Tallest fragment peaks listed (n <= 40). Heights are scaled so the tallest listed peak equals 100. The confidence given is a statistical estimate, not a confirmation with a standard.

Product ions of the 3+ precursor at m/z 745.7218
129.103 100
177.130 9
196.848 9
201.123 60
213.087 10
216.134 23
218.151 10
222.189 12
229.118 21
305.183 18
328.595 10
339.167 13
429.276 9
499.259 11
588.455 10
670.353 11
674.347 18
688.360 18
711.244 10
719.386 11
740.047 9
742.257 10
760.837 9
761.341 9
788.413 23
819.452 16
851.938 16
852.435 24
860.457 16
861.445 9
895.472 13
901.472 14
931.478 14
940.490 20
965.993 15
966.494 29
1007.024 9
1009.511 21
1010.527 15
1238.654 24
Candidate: DLQNEVQRLAAHAQQVESKA 0.90
Modifications: none; Error: +1.4 ppm; Explained intensity: 47%; Cleavages seen: 7 of 19; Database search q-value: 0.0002; Organism: Trichoplusia ni; Neutral mass: 2234.144 Da; Stretches of unproven order: D1-L2, Q3-A11, A13-Q15, K19-A20
Interpreted peaks:
- y2, 218.15
- y3, 305.18
- y8, 860.46
- y9++, 499.26
- b2, 229.12
- b11, 1238.65
- b12++, 688.36
- b15++, 851.94
- b16++, 901.47
- b17++, 965.99
- b18++, 1009.51
- y17-NH3++, 931.48
- b3-H2O, 339.17
- a2, 201.12
- p-NH3+++, 740.05
- b15++ M+1, 852.44
- b17++ M+1, 966.49

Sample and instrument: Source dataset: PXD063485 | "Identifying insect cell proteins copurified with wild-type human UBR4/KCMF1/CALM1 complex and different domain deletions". Organism(s): Trichoplusia ni. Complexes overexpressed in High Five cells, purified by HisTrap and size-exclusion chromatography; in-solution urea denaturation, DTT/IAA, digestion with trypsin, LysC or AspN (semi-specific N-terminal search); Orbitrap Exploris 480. Protease: Asp-N. Tandem mass spectra were obtained on Orbitrap Exploris 480 by means of HCD fragmentation.